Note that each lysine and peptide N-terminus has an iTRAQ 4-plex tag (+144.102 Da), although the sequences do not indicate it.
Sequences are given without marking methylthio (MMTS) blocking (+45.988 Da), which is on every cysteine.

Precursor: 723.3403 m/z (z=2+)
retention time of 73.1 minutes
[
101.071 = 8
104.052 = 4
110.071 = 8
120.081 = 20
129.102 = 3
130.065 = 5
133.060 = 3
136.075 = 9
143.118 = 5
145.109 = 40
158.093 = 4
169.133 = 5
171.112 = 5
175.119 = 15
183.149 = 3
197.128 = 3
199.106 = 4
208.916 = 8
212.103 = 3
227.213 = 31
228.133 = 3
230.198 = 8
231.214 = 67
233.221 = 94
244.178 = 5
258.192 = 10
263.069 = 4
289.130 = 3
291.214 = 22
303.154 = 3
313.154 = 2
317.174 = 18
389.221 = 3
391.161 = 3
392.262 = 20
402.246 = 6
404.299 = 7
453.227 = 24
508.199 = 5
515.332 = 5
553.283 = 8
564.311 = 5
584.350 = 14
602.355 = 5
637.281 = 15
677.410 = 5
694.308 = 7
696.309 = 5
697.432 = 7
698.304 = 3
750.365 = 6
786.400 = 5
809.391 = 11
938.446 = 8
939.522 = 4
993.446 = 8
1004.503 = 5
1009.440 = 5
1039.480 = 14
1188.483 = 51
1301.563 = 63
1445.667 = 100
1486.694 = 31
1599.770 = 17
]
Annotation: 1445.667 precursor; 1188.483 y9; 145.109 tag ion; 453.227 y3; 120.081 imm(F); 637.281 b4; 175.119 y1; 1039.480 y8; 809.391 y6; 258.192 b1; 230.198 a1; 101.071 imm(Q); 938.446 y7; 993.446 b7; 750.365 b5; 696.309 y5; 158.093 y1-NH3; 104.052 imm(M); 289.130 y2-NH3; 391.161 QDF internal
Top hit: LCTELQDFMR
Match probability: 99%
PTMs: only the fixed ones
Elemental formula: C58[13C]3H100N15[15N]O18S3
Monoisotopic mass: 1444.6635 Da
Precursor error: +1.8 ppm
Explained intensity: 40%
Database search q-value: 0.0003
Residues whose order the peaks leave open: Q6-D7, F8-M9

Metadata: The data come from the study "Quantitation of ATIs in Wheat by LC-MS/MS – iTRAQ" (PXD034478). The study's record names Triticum aestivum and Triticum turgidum subsp. durum. Proteolysis: trypsin. The data come from Q Exactive HF.